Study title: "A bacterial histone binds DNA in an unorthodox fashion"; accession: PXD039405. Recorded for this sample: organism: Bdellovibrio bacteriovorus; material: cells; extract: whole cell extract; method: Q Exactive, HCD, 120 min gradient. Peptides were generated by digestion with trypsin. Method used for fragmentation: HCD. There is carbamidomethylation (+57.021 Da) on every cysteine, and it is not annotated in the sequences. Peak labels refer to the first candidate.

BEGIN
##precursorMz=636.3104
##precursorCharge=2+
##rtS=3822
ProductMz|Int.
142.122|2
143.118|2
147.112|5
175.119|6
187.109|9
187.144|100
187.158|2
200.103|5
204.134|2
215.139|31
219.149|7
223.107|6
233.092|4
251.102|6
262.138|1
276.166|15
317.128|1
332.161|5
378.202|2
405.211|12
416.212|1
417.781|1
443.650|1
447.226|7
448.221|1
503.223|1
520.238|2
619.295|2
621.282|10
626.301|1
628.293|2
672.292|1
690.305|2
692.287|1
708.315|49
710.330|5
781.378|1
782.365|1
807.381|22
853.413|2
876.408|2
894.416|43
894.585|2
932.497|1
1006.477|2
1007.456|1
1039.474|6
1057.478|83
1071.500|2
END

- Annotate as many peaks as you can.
  175.12 is y1 | 187.11 is internal SV | 187.14 is a2 | 215.14 is b2 | 223.11 is internal YS-CO | 233.09 is internal YS-H2O | 251.10 is internal YS | 276.17 is y2 | 378.20 is b3 | 405.21 is y3 | 447.23 is b4-H2O | 520.24 is y4 | 621.28 is y5 | 690.31 is y6-H2O | 708.32 is y6 | 807.38 is y7 | 876.41 is y8-H2O | 894.42 is y8 | 1039.47 is y9-H2O | 1057.48 is y9

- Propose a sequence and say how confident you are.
  TIYSVSTDETR
Confidence: high
Runners-up: none